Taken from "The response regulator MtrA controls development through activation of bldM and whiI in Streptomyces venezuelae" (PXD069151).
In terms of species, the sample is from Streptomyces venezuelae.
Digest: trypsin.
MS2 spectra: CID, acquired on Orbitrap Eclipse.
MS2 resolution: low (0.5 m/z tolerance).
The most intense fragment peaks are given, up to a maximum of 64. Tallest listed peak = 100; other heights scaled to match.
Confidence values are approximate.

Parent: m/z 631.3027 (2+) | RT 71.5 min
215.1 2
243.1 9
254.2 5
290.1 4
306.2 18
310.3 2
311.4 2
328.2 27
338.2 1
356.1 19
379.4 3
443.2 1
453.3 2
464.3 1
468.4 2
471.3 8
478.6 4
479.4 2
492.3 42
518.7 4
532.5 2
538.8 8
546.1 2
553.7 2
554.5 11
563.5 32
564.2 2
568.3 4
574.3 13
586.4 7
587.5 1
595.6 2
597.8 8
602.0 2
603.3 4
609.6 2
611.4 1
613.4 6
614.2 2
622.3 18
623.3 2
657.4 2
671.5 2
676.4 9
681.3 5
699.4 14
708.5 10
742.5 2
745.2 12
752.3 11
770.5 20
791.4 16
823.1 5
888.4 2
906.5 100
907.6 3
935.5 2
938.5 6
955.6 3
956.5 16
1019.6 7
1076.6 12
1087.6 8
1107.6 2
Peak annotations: y2 +MR = 306.2; y3 +W = 492.3; y4 +A = 563.5; y5 +L = 676.4; y6 +D = 791.4; y7 +D = 906.5; y8 +I = 1019.6; y9 +G = 1076.6; y9++ = 538.8; y10++ +A = 574.3; b4 = 243.1; b5 +I = 356.1; b6 +D = 471.3; b7 +D = 586.4; b8 +L = 699.4; b9 +A = 770.5; b10 +W = 956.5; b11 +M = 1087.6; y7-H2O = 888.4; b7-H2O = 568.3; b8-H2O = 681.3; b9-H2O = 752.3; b10-H2O = 938.5; a5 = 328.2; precursor-H2O++ = 622.3; b7 isotope = 587.5; y7 isotope = 907.6
Interpretation: GGAGIDDLAWMR, 99%
Modifications: none; Formula: C54H84N16O17S; Calculated monoisotopic mass: 1260.5921 Da; Share of listed intensity explained: 79%; Cleavages seen: 10 of 11; Source protein: Nicotinate-nucleotide--dimethylbenzimidazole phosphoribosyltransferase (cobT, A0A5P2AWJ8)